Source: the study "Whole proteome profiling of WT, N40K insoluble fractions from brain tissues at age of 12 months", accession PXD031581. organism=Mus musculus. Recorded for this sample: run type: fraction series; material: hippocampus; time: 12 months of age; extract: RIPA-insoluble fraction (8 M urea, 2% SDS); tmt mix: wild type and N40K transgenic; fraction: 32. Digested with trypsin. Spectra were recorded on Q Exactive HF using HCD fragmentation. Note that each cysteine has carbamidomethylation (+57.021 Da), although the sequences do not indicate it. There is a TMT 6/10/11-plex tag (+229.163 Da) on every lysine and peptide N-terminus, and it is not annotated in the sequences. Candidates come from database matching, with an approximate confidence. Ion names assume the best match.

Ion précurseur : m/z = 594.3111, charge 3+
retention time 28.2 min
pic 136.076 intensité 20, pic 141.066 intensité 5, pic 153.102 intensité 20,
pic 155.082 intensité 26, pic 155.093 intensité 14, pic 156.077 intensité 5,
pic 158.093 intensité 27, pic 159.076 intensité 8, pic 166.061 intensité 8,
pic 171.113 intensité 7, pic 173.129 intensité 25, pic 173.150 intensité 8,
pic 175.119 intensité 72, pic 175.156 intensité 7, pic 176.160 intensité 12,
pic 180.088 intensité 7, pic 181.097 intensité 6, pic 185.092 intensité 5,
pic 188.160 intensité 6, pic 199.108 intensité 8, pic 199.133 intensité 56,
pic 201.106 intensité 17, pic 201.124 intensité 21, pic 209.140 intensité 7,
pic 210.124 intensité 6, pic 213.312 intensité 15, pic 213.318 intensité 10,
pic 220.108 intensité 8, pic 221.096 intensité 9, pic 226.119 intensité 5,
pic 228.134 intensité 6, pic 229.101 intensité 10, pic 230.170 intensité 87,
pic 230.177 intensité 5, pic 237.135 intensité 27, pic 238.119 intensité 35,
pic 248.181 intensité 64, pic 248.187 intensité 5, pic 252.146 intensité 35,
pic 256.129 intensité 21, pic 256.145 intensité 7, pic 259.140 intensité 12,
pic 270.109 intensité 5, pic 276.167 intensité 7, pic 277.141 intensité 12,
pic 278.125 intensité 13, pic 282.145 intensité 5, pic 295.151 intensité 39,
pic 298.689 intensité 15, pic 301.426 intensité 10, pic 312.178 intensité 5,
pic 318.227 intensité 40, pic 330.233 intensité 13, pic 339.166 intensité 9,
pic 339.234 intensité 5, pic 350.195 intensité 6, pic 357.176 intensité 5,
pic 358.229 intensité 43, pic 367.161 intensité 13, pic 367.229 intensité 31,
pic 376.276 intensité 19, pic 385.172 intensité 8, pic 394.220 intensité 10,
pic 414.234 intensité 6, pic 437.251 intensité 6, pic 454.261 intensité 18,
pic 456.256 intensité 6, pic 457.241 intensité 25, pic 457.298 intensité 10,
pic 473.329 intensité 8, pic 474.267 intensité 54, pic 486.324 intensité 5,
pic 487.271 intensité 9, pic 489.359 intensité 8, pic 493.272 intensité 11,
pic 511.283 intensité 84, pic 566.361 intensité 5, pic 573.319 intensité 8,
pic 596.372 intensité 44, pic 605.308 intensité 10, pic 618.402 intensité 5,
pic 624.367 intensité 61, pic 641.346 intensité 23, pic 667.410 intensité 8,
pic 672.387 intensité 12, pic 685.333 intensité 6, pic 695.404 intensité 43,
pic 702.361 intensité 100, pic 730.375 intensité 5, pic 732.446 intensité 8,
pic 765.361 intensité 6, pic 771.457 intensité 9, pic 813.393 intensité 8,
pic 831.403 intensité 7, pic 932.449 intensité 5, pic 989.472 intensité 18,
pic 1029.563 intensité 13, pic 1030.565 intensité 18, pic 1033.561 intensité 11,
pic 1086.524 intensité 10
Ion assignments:
* 175.119 = y1
* 276.167 = y2
* 474.267 = y4
* 605.308 = y5
* 702.361 = y6
* 831.403 = y7
* 932.449 = y8
* 989.472 = y9
* 1086.524 = y10
* 367.229 = b1
* 454.261 = b2
* 511.283 = b3
* 256.145 = b3(2+)
* 624.367 = b4
* 695.404 = b5
* 158.093 = y1-NH3
* 259.140 = y2-NH3
* 456.256 = y4-H2O
* 457.241 = y4-NH3
* 685.333 = y6-NH3
* 813.393 = y7-H2O
* 493.272 = b3-H2O
* 339.234 = a1
* 596.372 = a4
* 667.410 = a5
* 226.119 = internal-APG
* 238.119 = internal-PGT-H2O
* 256.129 = internal-PGT
* 385.172 = internal-PGTE
* 230.170 = cleaved tag
Likeliest peptide: HSGIAPGTEPMPTTR (prob. 0.99)
Calculated monoisotopic mass: 1779.9141 Da; Precursor mass error: -1.5 ppm; Share of listed intensity explained: 47%; Protein match: Cullin-9 (Cul9, Q80TT8); Residues: 902-916; Measured neutral mass: 1779.911 Da; Residues whose order the peaks leave open: P12-T13